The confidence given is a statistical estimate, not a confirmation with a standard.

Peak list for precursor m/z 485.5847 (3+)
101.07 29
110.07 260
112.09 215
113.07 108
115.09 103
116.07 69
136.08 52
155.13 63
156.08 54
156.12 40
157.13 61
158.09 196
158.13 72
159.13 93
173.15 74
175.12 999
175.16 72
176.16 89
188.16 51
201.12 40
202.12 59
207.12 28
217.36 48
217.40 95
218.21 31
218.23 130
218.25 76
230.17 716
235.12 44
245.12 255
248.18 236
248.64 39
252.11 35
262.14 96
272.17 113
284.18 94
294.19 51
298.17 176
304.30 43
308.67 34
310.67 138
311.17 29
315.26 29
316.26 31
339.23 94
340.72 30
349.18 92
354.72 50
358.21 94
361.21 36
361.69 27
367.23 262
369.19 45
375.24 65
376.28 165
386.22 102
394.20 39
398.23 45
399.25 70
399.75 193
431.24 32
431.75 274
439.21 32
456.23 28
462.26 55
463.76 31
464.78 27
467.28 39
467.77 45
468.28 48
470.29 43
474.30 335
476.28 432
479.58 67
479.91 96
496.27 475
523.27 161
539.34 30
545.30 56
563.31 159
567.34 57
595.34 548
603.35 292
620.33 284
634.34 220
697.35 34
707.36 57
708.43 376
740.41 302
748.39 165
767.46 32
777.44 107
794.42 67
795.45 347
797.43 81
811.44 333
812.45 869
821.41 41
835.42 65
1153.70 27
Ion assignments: 110.07 = H immonium, 112.09 = R-NH3 immonium, 158.09 = y1-NH3, 175.12 = y1, 230.17 = tag ion, 262.14 = y4^2, 272.17 = y2, 310.67 = y5^2, 361.21 = b1, 369.19 = y3-NH3, 386.22 = y3, 462.26 = b2, 479.58 = precursor-H2O^3, 479.91 = precursor-NH3^3, 523.27 = y4, 545.30 = b3-H2O, 563.31 = b3, 620.33 = y5, 634.34 = b4, 707.36 = y6, 748.39 = b5, 821.41 = y7, 835.42 = b6
Peptide call: (tmt)-MTTANSPHNPR [very high, 99%]
Mods: a TMT 6/10/11-plex tag on the N-terminus; Calculated monoisotopic mass: 1453.7299 Da; Precursor error: +1.6 ppm; Share of listed intensity explained: 32%; Bonds covered: 10 of 10; Observed mass: 1453.732 Da

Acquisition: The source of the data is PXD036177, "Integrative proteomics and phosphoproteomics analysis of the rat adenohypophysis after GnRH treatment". The sample was sourced from Rattus norvegicus. Experimental condition: material: adenohypophysis; multiplexed conditions: negative control and GnRH (gonadorelin) treated. Proteins were proteolysed with trypsin. For these measurements the instrument was Q Exactive HF and fragmentation was done by HCD.